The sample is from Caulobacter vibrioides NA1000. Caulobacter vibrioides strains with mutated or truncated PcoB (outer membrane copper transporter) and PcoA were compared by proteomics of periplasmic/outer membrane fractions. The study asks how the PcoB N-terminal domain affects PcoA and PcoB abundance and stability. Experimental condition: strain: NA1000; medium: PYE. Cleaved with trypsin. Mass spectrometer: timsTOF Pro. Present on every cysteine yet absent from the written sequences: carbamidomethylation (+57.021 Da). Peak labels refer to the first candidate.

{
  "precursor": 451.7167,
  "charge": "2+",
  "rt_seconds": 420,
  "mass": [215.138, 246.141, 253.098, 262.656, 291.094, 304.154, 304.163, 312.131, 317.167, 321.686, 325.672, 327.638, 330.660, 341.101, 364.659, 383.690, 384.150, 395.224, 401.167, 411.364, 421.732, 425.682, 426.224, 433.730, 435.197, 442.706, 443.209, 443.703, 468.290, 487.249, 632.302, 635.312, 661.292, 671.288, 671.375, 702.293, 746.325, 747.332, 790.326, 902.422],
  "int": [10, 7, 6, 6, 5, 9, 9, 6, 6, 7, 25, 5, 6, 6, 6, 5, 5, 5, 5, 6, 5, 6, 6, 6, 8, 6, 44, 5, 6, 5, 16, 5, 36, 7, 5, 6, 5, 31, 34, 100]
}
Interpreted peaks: 325.67 y5 2+, 253.10 b2, 671.29 b5, 364.66 b6 2+, 327.64 b5-NH3 2+, 442.71 parent-H2O 2+, 443.21 parent-NH3 2+, 902.42 parent
Interpretation: HDFRDGR
Reliability: 80%
Other contenders: -
Precursor neutral mass: 901.419 Da